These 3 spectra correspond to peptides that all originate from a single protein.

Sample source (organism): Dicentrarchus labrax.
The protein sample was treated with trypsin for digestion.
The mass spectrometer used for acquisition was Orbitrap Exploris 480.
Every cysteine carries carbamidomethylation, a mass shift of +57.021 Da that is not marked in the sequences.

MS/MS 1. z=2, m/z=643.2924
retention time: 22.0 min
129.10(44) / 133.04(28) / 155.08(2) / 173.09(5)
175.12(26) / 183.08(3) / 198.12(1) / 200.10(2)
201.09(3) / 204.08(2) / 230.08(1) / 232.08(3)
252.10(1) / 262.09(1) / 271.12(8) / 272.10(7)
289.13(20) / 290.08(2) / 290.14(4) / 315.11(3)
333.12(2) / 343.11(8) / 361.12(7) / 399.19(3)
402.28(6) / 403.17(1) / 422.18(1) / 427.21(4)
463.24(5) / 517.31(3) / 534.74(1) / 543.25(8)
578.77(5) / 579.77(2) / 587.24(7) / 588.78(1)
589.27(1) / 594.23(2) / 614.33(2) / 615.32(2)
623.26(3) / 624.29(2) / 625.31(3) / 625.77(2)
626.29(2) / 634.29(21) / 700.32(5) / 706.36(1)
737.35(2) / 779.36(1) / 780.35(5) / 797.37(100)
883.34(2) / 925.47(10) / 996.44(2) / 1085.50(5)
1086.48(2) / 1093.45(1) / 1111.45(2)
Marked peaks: imm. C(cam) at 133.04, a(2) at 173.09, y(1) at 175.12, b(2)-H2O at 183.08, b(2) at 201.09, internal-AC-CO at 204.08, internal-AC at 232.08, internal-CK at 289.13, y(2) at 290.14, a(3) at 333.12, b(3)-H2O at 343.11, b(3) at 361.12, y(6)(2+) at 399.19, y(3) at 427.21, y(7)(2+) at 463.24, y(8)-NH3(2+) at 534.74, y(8)(2+) at 543.25, y(9)(2+) at 578.77, y(4) at 587.24, internal-PLCHD at 623.26, parent-H2O(2+) at 634.29, y(5) at 700.32, y(6)-H2O at 779.36, y(6)-NH3 at 780.35, y(6) at 797.37, y(7) at 925.47, b(8) at 996.44, y(8) at 1085.50, b(9)-H2O at 1093.45
Possible identities: {"EACKPLCHDR": "very high, 99%"}

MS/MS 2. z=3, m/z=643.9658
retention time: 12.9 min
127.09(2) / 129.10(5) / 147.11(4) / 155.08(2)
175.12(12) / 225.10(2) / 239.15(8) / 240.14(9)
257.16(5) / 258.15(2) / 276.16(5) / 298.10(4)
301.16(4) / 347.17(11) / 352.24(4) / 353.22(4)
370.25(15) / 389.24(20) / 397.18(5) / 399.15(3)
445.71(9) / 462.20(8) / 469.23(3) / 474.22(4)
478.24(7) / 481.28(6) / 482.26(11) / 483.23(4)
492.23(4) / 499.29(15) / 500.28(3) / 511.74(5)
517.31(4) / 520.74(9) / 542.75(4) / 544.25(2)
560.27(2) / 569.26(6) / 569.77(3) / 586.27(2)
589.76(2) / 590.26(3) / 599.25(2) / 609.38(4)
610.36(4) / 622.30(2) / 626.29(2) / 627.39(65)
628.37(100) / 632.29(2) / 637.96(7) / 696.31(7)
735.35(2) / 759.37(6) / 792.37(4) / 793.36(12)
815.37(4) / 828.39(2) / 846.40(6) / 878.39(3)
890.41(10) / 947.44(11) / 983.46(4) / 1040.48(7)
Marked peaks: y(1) at 175.12, b(3) at 301.16, y(3) at 347.17, y(7)(2+) at 397.18, y(8)(2+) at 445.71, y(4) at 462.20, y(9)(2+) at 474.22, b(9)-H2O(2+) at 483.23, b(9)(2+) at 492.23, b(10)-H2O(2+) at 511.74, b(10)(2+) at 520.74, y(10)(2+) at 542.75, internal-PPPHN(+0.98) at 544.25, b(11)-H2O(2+) at 560.27, y(11)(2+) at 586.27, y(5) at 599.25, b(6) at 622.30, parent-H2O(3+) at 637.96, y(6) at 696.31, b(7) at 759.37, b(15)(2+) at 792.37, y(7) at 793.36, y(15)(2+) at 815.37, b(8)-H2O at 828.39, b(8) at 846.40, b(17)(2+) at 878.39, y(8) at 890.41, y(9) at 947.44, b(9) at 983.46, b(10) at 1040.48
Possible identities: {"GSRPHSHSHGPPPHN(+0.98)GDR": "very high, 99%"}

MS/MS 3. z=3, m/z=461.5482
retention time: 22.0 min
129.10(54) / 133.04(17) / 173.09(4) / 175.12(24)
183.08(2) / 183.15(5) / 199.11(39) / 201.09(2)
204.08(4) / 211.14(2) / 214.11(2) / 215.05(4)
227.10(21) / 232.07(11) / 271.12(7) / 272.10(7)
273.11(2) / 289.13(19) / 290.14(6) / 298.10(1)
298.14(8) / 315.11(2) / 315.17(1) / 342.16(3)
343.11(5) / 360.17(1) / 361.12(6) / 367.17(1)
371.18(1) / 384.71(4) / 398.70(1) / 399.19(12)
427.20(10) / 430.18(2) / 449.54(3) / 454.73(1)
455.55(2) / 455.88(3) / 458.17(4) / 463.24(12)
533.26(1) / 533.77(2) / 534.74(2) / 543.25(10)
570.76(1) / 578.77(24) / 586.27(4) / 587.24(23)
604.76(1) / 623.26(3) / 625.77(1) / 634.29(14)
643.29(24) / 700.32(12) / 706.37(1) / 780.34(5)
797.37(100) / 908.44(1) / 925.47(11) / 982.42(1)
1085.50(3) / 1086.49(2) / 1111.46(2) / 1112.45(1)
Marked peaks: imm. C(cam) at 133.04, internal-EA-CO at 173.09, y(1) at 175.12, internal-EA-H2O at 183.08, internal-PL-CO at 183.15, a(2) at 199.11, internal-EA at 201.09, internal-AC-CO at 204.08, internal-PL at 211.14, y(3)(2+) at 214.11, b(2) at 227.10, internal-AC at 232.07, internal-CK at 289.13, y(2) at 290.14, internal-CH at 298.10, b(3) at 298.14, b(6)(2+) at 342.16, internal-EAC-H2O at 343.11, internal-ACK at 360.17, internal-EAC at 361.12, internal-PLC at 371.18, b(7)(2+) at 398.70, y(6)(2+) at 399.19, y(3) at 427.20, a(4) at 430.18, y(7)-NH3(2+) at 454.73, parent-H2O(3+) at 455.55, parent-NH3(3+) at 455.88, b(4) at 458.17, y(7)(2+) at 463.24, y(8)-NH3(2+) at 534.74, y(8)(2+) at 543.25, y(9)(2+) at 578.77, b(5) at 586.27, y(4) at 587.24, b(10)(2+) at 604.76, internal-PLCHD at 623.26, y(10)-H2O(2+) at 634.29, y(10)(2+) at 643.29, y(5) at 700.32, y(6)-NH3 at 780.34, y(6) at 797.37, y(7)-NH3 at 908.44, y(7) at 925.47, y(8) at 1085.50
Possible identities: {"PEACKPLCHDR": "very high, 99%"}

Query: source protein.
Cystatin fetuin-A-type domain-containing protein (ahsg1, A0A8P4FWC9).

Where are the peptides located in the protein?
PEACKPLCHDR (212-222), EACKPLCHDR (213-222), GSRPHSHSHGPPPHNGDR (278-295).

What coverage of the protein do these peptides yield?
7% of the sequence (29 out of 391 residues).